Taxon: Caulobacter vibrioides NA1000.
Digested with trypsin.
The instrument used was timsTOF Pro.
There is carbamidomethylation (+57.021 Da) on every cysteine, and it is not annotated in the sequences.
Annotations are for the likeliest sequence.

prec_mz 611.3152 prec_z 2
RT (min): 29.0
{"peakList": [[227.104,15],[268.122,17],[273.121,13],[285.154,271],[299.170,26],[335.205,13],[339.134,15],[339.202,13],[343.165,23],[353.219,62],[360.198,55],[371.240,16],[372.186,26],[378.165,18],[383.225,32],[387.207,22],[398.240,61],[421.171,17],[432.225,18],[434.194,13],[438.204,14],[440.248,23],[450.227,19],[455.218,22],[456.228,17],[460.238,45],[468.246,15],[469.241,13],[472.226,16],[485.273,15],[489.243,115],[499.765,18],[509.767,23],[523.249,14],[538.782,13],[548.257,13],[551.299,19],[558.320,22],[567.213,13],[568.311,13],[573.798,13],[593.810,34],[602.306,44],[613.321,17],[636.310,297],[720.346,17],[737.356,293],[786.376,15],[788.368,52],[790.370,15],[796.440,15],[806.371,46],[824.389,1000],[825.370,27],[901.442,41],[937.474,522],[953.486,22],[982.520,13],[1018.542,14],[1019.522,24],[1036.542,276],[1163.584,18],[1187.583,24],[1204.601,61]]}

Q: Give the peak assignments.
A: 360.198 [y3 +QGR], 489.243 [y4 +E], 636.310 [y5 +F], 737.356 [y6 +T], 824.389 [y7 +S], 937.474 [y8 +L], 469.241 [y8++], 1036.542 [y9 +V], 285.154 [b3 +GQV], 398.240 [b4 +L], 485.273 [b5 +S], 460.238 [y8-H2O++], 1019.522 [y9-NH3], 509.767 [y9-H2O++], 573.798 [y10-H2O++], 468.246 [b5-NH3], 568.311 [b6-H2O], 602.306 [precursor-H2O++], 378.165 [TFE internal]

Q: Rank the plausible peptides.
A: GQVLSTFEQGR
Confidence: secure
Also possible: none found